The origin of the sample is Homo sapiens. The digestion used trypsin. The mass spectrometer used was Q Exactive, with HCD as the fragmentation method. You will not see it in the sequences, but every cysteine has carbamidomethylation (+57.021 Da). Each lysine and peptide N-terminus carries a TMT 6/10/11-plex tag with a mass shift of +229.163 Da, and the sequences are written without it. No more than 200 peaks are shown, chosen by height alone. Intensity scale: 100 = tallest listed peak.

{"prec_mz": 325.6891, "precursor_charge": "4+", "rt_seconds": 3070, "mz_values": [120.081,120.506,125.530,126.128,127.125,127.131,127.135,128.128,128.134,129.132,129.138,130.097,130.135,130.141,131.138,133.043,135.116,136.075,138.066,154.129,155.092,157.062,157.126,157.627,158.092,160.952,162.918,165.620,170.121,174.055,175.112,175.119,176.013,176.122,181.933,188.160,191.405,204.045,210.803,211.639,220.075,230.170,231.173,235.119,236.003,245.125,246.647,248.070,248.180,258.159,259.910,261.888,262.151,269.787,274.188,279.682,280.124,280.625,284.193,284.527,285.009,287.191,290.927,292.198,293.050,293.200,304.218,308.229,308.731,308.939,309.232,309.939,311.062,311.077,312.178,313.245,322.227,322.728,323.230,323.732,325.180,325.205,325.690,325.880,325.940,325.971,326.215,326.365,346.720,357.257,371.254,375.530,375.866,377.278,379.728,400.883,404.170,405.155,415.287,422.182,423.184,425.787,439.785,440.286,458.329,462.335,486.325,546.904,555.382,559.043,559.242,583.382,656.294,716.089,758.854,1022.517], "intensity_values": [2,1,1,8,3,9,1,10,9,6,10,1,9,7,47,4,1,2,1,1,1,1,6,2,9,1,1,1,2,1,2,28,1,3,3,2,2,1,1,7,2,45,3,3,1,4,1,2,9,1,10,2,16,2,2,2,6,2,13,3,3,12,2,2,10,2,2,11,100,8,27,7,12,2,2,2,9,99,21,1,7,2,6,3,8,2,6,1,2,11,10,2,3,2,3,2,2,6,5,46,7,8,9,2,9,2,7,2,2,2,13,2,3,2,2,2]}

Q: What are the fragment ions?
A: 175.119 (y1); 262.151 (y2); 422.182 (y3); 559.242 (y4); 280.124 (y4++); 656.294 (y5); 287.191 (b1); 322.728 (b2++); 371.254 (b3++); 439.785 (b4++); 158.092 (y1-NH3); 245.125 (y2-NH3); 404.170 (y3-H2O); 405.155 (y3-NH3); 325.690 (prec++++); 220.075 (int. CS-CO); 235.119 (int. PH); 248.070 (int. CS); 133.043 (Imm-C(cam)); 230.170 (whole tag); 126.128 (reporter ion); 127.125 (reporter ion); 127.131 (reporter ion); 127.135 (reporter ion); 128.128 (reporter ion); 128.134 (reporter ion); 129.132 (reporter ion); 129.138 (reporter ion); 130.135 (reporter ion); 130.141 (reporter ion); 131.138 (reporter ion); 176.122 (y1 iso1); 231.173 (whole tag iso1); 280.625 (y4++ iso1); 323.230 (b2++ iso1); 323.732 (b2++ iso2); 325.940 (prec++++ iso1); 423.184 (y3 iso1); 440.286 (b4++ iso1)

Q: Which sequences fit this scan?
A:
#1 GKPHCSR (confidence 99%)

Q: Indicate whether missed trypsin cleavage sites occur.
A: It has none.

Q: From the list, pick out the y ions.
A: y1, y2, y3, y4 and y5.

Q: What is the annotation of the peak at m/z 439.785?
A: Ion: b4++. m/z: 439.785. Corresponds to the first 4 residues (GKPH), charge 2+.

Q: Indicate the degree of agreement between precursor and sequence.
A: The expected m/z is 325.6894, making the error -0.8 ppm.